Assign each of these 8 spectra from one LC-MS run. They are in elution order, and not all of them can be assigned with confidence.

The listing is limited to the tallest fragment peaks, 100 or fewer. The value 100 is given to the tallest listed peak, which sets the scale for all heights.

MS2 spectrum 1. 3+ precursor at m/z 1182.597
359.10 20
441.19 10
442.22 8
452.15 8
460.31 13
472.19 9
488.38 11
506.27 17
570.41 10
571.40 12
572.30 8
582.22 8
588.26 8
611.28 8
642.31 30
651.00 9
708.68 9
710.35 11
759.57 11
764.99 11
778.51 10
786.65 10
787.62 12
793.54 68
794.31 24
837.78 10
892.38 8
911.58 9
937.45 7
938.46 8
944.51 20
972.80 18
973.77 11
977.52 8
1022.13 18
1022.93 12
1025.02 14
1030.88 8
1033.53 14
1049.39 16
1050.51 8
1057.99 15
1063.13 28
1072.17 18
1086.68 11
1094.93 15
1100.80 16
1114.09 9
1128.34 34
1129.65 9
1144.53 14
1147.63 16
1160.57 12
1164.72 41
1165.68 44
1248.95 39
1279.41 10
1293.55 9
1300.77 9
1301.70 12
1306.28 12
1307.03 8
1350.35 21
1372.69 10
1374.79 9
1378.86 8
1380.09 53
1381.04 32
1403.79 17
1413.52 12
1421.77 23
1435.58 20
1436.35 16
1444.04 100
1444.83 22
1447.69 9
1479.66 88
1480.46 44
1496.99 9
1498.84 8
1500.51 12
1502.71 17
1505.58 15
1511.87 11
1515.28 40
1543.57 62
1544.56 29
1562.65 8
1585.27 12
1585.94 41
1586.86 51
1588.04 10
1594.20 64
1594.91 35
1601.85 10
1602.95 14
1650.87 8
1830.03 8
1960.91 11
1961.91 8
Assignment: NMITGAAQM[Oxidation]DGAILVVAATDGPMPQ[Deamidated]THEHVLLAR (outside chance)
Precursor neutral mass: 3544.769 Da
Identified fragments: 1444.04 -> y27²⁺; 1479.66 -> y28²⁺; 1594.20 -> y31²⁺ or b31²⁺; 1543.57 -> y30²⁺; 1380.09 -> y26²⁺; 1586.86 -> y14; 1515.28 -> y29²⁺; 1248.95 -> y24²⁺; 1128.34 -> y21²⁺; 642.31 -> b7-NH3; 359.10 -> b3 or y3; 1072.17 -> y20²⁺; 1502.71 -> b15; 1403.79 -> b14; 1049.39 -> b10; 460.31 -> b4; 571.40 -> y5; 1585.27 -> b31-H2O²⁺ or y31-H2O²⁺; 1301.70 -> y11; 1511.87 -> y13-H2O; 1601.85 -> b16; 1588.04 -> y14+i; 472.19 -> y4; 1114.09 -> b23-H2O²⁺; 588.26 -> b6; 1050.51 -> b10+i; 1307.03 -> y25²⁺; 937.45 -> y17²⁺

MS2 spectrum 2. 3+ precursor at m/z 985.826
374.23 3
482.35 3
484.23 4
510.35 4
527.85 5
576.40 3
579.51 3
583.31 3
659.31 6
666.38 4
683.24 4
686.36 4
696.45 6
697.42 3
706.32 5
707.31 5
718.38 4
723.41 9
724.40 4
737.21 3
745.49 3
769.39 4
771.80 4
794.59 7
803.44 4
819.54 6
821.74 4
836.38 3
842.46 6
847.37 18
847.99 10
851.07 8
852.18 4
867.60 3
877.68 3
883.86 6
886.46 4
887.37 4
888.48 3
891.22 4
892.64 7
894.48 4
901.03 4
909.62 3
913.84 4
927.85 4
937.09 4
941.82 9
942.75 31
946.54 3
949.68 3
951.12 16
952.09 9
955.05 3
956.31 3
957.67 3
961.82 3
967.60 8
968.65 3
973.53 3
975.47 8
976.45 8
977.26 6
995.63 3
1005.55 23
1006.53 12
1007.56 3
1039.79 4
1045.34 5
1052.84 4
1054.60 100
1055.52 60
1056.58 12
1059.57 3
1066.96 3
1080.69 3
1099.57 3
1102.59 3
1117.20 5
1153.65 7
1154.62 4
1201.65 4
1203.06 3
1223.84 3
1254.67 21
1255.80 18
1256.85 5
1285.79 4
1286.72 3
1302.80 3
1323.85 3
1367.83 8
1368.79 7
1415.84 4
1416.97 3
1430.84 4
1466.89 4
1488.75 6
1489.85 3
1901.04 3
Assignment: RDAEAYLGEPVTN[Deamidated]AVITVPAYFSDAQR via the M+1 peak (probable)
Modifications: deamidation on N13; Chemical formula: C131H200N34O44; Explained intensity: 50%; Precursor neutral mass: 2954.456 Da (M+1 peak)
Identified fragments: 1054.60 -> y9; 1055.52 -> y9+i; 1005.55 -> b9; 1254.67 -> y11; 1255.80 -> y11+i; 951.12 -> b18²⁺; 1006.53 -> b9+i; 723.41 -> y6; 1367.83 -> y12; 851.07 -> b16²⁺; 1153.65 -> y10; 794.59 -> b15²⁺; 1368.79 -> y12+i; 1488.75 -> b14; 819.54 -> b7; 527.85 -> y9²⁺; 886.46 -> y7; 1466.89 -> y13; 1154.62 -> y10+i; 1201.65 -> b11; 724.40 -> y6+i; 374.23 -> y3; 877.68 -> y16²⁺; 576.40 -> y5; 1901.04 -> b18; 1489.85 -> b14+i; 1102.59 -> b10; 1302.80 -> b12

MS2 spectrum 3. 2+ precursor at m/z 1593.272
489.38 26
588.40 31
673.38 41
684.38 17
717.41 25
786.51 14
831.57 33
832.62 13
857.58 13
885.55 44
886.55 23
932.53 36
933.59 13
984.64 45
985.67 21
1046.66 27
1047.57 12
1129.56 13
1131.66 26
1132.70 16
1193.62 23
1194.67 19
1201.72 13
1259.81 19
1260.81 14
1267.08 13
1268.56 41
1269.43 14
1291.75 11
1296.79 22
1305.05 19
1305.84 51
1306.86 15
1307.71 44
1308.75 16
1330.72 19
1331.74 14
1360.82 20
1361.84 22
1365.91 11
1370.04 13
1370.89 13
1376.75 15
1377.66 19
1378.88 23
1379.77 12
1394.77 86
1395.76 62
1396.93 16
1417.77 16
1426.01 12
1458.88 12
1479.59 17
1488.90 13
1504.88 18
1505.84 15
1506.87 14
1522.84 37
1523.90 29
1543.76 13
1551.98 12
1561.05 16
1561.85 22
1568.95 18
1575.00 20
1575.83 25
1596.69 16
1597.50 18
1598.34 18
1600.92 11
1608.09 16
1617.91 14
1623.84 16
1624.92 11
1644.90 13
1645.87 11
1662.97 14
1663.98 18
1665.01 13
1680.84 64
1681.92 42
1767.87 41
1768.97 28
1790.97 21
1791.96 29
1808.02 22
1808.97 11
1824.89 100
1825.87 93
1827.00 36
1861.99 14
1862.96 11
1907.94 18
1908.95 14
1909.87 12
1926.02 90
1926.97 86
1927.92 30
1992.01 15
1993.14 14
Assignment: LDAEFPLVVFQTGSGTQSNM[Oxidation]NTNEVISNR via the M+1 peak (probable)
Modifications: oxidation on M20; Chemical formula: C135H214N38O49S; Explained intensity: 68%; Precursor neutral mass: 3184.529 Da (M+1 peak)
Identified fragments: 1824.89 -> y17; 1825.87 -> y17+i; 1926.02 -> y18; 1394.77 -> y12; 1926.97 -> y18+i; 1680.84 -> y15; 1395.76 -> y12+i; 984.64 -> b9; 885.55 -> b8; 1307.71 -> y11; 1681.92 -> y15+i; 673.38 -> b6; 1767.87 -> y16; 1522.84 -> y13; 932.53 -> y8; 831.57 -> y7; 588.40 -> y5; 1791.96 -> b17+i; 1523.90 -> y13+i; 1768.97 -> y16+i; 1046.66 -> y9; 1131.66 -> b10; 489.38 -> y4; 717.41 -> y6; 1193.62 -> y10; 886.55 -> b8+i; 1378.88 -> y25²⁺; 1561.85 -> b15; 985.67 -> b9+i; 1790.97 -> b17; 1360.82 -> b12; 1194.67 -> y10+i; 1377.66 -> y12-NH3; 1259.81 -> b11; 1504.88 -> b14; 1907.94 -> y18-H2O; 1663.98 -> b16+i; 1417.77 -> b13; 1623.84 -> y14; 1132.70 -> b10+i; 1308.75 -> y11+i; 1376.75 -> y12-H2O; 1505.84 -> b14+i; 1992.01 -> b19; 1662.97 -> b16; 1260.81 -> b11+i; 786.51 -> b7; 1993.14 -> b19+i; 933.59 -> y8+i; 832.62 -> y7+i; 857.58 -> a8; 1644.90 -> b16-H2O; 1047.57 -> y9+i; 1624.92 -> y14+i

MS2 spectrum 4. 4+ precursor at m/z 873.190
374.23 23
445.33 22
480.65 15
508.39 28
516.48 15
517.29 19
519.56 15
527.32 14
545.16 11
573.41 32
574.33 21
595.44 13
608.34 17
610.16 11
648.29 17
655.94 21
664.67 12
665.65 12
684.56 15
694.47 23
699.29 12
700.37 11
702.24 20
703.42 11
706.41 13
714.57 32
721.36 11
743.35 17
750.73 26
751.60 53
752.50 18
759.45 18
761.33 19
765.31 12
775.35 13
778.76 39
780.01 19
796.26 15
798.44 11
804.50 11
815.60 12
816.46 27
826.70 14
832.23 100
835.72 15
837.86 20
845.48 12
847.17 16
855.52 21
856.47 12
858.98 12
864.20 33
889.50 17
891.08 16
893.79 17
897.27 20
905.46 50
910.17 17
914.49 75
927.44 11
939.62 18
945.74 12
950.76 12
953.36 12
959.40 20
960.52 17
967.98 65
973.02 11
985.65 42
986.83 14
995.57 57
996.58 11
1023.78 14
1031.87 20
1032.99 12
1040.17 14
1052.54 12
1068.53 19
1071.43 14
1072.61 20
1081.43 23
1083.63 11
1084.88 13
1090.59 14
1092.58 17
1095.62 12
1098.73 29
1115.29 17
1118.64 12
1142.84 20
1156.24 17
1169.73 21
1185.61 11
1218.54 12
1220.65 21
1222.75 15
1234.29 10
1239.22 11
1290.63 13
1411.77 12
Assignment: RLNDDEPIDFLVQGTLYPDVVESGGGEGAANIK via the M+1 peak (probable)
Modifications: none; Chemical formula: C152H238N40O54; Explained intensity: 24%; Precursor neutral mass: 3488.731 Da (M+1 peak)
Identified fragments: 832.23 -> y17²⁺; 995.57 -> b17²⁺; 778.76 -> b13²⁺; 573.41 -> y6; 714.57 -> b12²⁺; 816.46 -> y9; 750.73 -> y16²⁺; 374.23 -> y3; 445.33 -> y4; 1031.87 -> y21²⁺; 702.24 -> y7 or y15²⁺; 1068.53 -> b9; 759.45 -> y8; 608.34 -> b10²⁺; 743.35 -> b6; 516.48 -> y5

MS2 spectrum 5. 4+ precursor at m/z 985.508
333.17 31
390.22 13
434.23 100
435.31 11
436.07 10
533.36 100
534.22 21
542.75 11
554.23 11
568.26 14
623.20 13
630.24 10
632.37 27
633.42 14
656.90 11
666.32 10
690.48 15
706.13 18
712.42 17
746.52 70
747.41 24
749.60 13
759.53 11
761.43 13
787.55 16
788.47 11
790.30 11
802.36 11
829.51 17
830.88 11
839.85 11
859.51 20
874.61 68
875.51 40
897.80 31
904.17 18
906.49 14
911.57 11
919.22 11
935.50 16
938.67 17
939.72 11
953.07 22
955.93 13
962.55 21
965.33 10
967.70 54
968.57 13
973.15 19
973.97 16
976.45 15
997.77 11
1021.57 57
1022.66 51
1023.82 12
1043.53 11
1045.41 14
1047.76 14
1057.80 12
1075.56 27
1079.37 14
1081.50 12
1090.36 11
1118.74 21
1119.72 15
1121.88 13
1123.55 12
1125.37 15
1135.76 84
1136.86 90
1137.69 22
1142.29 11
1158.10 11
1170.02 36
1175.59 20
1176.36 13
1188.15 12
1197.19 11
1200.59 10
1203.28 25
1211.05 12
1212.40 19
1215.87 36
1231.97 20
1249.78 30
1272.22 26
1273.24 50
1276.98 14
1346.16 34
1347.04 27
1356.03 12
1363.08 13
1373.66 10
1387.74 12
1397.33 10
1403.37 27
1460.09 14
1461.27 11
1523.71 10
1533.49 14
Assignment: TYLGVIEDESGLHYLR[Deamidated]PETAQGIFINFQNVVTSAR (outside chance); or TYLGVIEDESGLHYLRPETAQGIFIN[Deamidated]FQNVVTSAR (outside chance); or TYLGVIEDESGLHYLRPETAQ[Deamidated]GIFINFQNVVTSAR (outside chance); or TYLGVIEDESGLHYLRPETAQGIFINFQNVVTSAR via the M+1 peak (outside chance)
Precursor neutral mass: 3938.003 Da
Identified fragments for the leading candidate: 434.23 -> y4; 533.36 -> y5; 1135.76 -> y10; 746.52 -> y7; 874.61 -> y8; 1021.57 -> y9; 875.51 -> y8+i; 1215.87 -> b22²⁺; 1346.16 -> b24²⁺; 897.80 -> b24³⁺; 333.17 -> y3; 632.37 -> y6; 747.41 -> y7+i; 534.22 -> y5+i; 973.15 -> b17²⁺; 1125.37 -> y20²⁺; 633.42 -> y6+i; 1533.49 -> b27²⁺; 1123.55 -> b20²⁺

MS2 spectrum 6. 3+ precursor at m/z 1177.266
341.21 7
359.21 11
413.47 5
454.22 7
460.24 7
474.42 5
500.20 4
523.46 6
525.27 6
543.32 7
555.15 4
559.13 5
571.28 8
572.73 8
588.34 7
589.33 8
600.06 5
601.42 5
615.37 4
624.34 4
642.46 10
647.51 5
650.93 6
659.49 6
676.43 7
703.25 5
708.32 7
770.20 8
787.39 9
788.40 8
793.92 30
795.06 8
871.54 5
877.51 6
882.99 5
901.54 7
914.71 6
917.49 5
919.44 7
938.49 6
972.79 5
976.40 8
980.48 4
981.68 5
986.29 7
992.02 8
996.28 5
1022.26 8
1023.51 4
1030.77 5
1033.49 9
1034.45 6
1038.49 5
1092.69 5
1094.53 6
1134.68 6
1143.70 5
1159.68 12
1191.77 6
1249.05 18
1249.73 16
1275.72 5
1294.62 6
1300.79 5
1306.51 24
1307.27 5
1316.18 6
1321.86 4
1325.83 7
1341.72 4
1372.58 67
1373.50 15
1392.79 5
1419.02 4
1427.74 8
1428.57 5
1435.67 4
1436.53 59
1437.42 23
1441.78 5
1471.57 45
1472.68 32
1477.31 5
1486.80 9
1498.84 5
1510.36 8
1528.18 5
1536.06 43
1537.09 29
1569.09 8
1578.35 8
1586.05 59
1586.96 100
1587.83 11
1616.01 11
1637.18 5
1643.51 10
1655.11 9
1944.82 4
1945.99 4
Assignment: NMITGAAQMDGAILVVAATDGPMPQ[Deamidated]THEHVLLAR (uncertain); or NMITGAAQ[Deamidated]MDGAILVVAATDGPMPQTHEHVLLAR (outside chance); or NMITGAAQMDGAILVVAATDGPMPQTHEHVLLAR via the M+1 peak (outside chance)
Precursor neutral mass: 3528.776 Da
Identified fragments for the leading candidate: 1372.58 -> y26²⁺; 1436.53 -> y27²⁺; 1586.05 -> b31²⁺ or y31²⁺; 1471.57 -> y28²⁺ or b29-H2O²⁺; 1536.06 -> y30²⁺; 1306.51 -> y25²⁺; 1249.05 -> y24²⁺; 359.21 -> b3 or y3; 1486.80 -> b15; 1033.49 -> b10; 787.39 -> b8; 992.02 -> b21-H2O²⁺; 460.24 -> b4; 588.34 -> b6; 659.49 -> b7; 1034.45 -> b10+i

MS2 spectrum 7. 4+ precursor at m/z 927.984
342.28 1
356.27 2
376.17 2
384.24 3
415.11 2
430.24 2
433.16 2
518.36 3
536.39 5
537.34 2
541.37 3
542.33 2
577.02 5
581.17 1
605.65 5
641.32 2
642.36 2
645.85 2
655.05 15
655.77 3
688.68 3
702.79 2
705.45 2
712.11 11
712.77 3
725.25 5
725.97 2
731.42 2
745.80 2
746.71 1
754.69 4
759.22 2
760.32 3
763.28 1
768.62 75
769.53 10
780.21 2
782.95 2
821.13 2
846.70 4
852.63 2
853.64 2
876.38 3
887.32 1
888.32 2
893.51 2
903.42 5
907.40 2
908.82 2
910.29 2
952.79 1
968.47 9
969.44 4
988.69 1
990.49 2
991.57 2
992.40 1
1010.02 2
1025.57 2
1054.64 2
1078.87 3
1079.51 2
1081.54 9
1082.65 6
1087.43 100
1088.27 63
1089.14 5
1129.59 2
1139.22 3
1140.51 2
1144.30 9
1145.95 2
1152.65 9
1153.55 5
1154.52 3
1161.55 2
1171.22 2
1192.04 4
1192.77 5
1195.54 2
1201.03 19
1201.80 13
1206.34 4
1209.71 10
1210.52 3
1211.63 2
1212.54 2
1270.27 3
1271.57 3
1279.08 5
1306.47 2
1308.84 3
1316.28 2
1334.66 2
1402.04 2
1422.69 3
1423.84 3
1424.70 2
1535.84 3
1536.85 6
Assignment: HLDGISDDDIAGVNIPTGIPLLYELDDDFKPVIK via the M+1 peak (probable); or HLDGISDDDIAGVN[Deamidated]IPTGIPLLYELDDDFKPVIK (outside chance)
Modifications: none; Chemical formula: C168H263N39O55; Explained intensity: 54%; Precursor neutral mass: 3707.907 Da (M+1 peak)
Identified fragments for the leading candidate: 1087.43 -> y19²⁺; 768.62 -> b15²⁺; 1201.03 -> y21²⁺; 655.05 -> b13²⁺; 712.11 -> b14²⁺; 1209.71 -> b12; 1152.65 -> b11; 1081.54 -> b10; 968.47 -> b9; 1082.65 -> b10+i; 1153.55 -> b11+i; 577.02 -> b11²⁺; 536.39 -> b5; 846.70 -> y7; 969.44 -> b9+i; 518.36 -> b5-H2O; 541.37 -> b10²⁺; 1422.69 -> b14; 1423.84 -> b14+i; 1535.84 -> b15; 1210.52 -> b12+i; 1308.84 -> b13; 537.34 -> b5+i

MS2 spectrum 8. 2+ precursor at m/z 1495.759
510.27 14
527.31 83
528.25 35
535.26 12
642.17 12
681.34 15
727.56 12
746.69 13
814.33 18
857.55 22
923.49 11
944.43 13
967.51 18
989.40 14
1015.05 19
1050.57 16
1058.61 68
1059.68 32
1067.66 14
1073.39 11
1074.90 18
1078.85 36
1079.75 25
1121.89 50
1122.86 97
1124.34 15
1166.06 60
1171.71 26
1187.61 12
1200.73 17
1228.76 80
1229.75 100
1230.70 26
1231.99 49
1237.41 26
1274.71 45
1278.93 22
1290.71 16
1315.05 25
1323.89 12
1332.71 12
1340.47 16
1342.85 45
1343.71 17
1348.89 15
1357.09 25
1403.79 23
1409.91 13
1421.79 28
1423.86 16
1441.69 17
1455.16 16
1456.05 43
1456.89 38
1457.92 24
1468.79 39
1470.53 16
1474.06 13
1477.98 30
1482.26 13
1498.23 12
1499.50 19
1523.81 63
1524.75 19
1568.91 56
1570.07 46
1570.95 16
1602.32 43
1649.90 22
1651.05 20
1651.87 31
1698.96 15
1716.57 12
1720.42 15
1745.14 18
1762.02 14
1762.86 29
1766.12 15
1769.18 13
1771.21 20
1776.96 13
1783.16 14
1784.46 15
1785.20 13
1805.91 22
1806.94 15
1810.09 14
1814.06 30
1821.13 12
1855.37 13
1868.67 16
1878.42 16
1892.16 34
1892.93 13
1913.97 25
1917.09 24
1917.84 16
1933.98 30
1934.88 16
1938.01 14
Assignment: SGAIISMPGM[Oxidation]MDTILNLGISDETVPAIAR via the M+1 peak (uncertain); or SGAIISMPGMM[Oxidation]DTILNLGISDETVPAIAR via the M+1 peak (outside chance); or SGAIISM[Oxidation]PGMMDTILNLGISDETVPAIAR via the M+1 peak (outside chance)
Precursor neutral mass: 2989.503 Da (M+1 peak)
Identified fragments for the leading candidate: 527.31 -> y5; 1228.76 -> y12; 1058.61 -> y10; 1166.06 -> y22²⁺; 1568.91 -> y15; 1570.07 -> y15+i; 1274.71 -> y24²⁺; 1456.05 -> y14; 1456.89 -> y14+i; 528.25 -> y5+i; 1059.68 -> y10+i; 1421.79 -> b14; 1171.71 -> y11; 1913.97 -> b19-H2O; 1403.79 -> b14-H2O; 1015.05 -> y19²⁺; 814.33 -> b9; 1290.71 -> b13-H2O; 510.27 -> y5-NH3; 1762.02 -> b17; 1783.16 -> y17; 727.56 -> y7

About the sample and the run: The sample analysed here came from Cutibacterium granulosum DSM 20700. Digestion was done with trypsin. Spectra were recorded on Orbitrap Fusion Lumos using CID fragmentation. Fragment tolerance: 0.5 m/z.